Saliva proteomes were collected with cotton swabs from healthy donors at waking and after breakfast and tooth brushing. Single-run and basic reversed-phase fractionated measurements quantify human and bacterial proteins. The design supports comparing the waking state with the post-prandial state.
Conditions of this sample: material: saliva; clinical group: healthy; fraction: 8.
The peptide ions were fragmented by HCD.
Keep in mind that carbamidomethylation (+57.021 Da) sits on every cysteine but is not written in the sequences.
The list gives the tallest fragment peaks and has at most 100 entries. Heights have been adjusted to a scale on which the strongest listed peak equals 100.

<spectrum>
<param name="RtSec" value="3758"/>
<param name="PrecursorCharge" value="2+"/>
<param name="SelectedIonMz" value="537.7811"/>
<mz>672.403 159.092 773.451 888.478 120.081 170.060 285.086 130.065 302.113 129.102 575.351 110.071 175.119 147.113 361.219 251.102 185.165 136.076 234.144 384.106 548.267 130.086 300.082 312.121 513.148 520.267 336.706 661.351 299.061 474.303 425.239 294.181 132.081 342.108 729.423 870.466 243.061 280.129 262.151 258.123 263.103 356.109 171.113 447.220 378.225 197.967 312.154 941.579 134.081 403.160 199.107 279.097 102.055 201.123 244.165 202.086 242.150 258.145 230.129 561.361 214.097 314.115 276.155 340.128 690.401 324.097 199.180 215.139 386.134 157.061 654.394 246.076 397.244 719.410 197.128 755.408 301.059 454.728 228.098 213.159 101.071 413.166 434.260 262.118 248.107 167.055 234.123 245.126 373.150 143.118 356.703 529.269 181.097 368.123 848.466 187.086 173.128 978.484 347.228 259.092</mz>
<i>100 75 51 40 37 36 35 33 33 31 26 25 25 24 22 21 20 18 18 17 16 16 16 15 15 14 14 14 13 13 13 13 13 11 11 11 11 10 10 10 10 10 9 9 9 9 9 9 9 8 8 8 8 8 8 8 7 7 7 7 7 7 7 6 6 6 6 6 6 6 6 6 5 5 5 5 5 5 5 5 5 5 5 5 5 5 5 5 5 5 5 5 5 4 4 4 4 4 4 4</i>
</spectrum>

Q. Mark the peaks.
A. 175.119 is y1 +R | 262.151 is y2 +S | 361.219 is y3 +V | 474.303 is y4 +I | 575.351 is y5 +T | 672.403 is y6 +P | 336.706 is y6++ | 773.451 is y7 +T | 888.478 is y8 +D | 302.113 is b2 +WD | 403.160 is b3 +T | 245.126 is y2-NH3 | 654.394 is y6-H2O | 378.225 is y7-H2O++ | 870.466 is y8-H2O | 529.269 is precursor-NH3++ | 159.092 is immonium W

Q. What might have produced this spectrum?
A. WDTPTIVSR
Assignment confidence: confident, 99%

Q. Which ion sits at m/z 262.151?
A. Assignment for m/z 262.151: y2, i.e. the last 2 residues (SR), charge 1+.